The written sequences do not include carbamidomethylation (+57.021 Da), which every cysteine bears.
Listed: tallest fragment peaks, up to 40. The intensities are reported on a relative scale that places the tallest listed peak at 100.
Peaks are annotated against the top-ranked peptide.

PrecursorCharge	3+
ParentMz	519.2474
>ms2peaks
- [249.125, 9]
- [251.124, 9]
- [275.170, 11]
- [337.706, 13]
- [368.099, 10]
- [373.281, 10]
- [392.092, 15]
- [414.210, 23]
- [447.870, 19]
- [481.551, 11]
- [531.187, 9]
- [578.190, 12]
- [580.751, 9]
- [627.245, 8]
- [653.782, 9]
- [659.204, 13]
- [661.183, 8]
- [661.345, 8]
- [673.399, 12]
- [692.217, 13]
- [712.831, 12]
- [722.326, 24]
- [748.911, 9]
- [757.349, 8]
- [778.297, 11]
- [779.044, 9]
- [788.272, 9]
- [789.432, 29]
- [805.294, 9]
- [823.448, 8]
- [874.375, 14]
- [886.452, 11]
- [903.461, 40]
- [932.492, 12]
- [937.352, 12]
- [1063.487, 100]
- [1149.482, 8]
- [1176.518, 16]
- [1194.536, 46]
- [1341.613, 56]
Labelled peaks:
373.281,y3 +ILK
673.399,y5 +HY
903.461,y7 +N[Deamidated]D
1063.487,y8 +C
1194.536,y9 +M
1341.613,y10 +F
447.870,y10^3
481.551,y11^3 +T
1176.518,y9-H2O
712.831,y11-H2O^2
249.125,int(TF)
531.187,int(N[Deamidated]DHY)
Match: ITFMCN[Deamidated]DHYILK, secure, 98%
Modified residues: deamidation on N6
Precursor mass error: -0.5 ppm
Protein's organism: Homo sapiens
Order not fixed by the main ion series: N6-D7, H8-Y9, I10-K12

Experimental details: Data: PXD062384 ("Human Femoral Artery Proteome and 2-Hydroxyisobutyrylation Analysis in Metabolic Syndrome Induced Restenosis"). The sample is from Homo sapiens. Tissue ground in liquid nitrogen, lysed in Triton X-100 buffer with protease inhibitors, acetone precipitated, trypsin digested, reduced and alkylated, desalted on Strata X SPE; Khib peptide enrichment for the modification analysis; timsTOF Pro LC-MS/MS. Protease for the digest: trypsin. Mass spectrometer: timsTOF Pro. Fragment m/z values are singly charged equivalents where a charge could be assigned, and as recorded otherwise.